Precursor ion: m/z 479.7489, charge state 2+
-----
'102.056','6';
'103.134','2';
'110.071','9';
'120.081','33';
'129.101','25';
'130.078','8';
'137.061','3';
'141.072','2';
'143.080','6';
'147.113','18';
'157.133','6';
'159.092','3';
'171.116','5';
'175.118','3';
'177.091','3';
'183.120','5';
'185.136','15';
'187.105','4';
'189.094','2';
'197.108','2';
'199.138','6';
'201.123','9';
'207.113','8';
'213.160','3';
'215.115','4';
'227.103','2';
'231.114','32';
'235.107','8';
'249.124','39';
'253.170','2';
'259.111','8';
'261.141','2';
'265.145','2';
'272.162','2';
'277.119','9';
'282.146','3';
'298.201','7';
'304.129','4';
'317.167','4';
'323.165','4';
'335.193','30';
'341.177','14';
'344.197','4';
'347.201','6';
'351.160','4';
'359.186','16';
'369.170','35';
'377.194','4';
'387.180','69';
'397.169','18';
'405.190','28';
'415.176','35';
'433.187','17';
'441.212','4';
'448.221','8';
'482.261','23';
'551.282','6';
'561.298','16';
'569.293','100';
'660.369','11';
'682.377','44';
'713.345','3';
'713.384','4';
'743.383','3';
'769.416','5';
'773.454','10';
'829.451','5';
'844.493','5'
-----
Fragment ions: 147.113 -> y(1); 335.193 -> y(3); 482.261 -> y(4); 569.293 -> y(5); 682.377 -> y(6); 829.451 -> y(7); 277.119 -> b(2); 129.101 -> y(1)-18; 551.282 -> y(5)-18; 259.111 -> b(2)-18; 102.056 -> a(1); 249.124 -> a(2); 120.081 -> Imm-F
Candidate: EFISFSTK, 99%
Mods: none; Chemical formula: C45H67N9O14; Explained intensity: 41%; Cleavages seen: 6 of 7; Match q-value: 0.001; Residues the ladder does not order: S6-T7

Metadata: Protease: trypsin.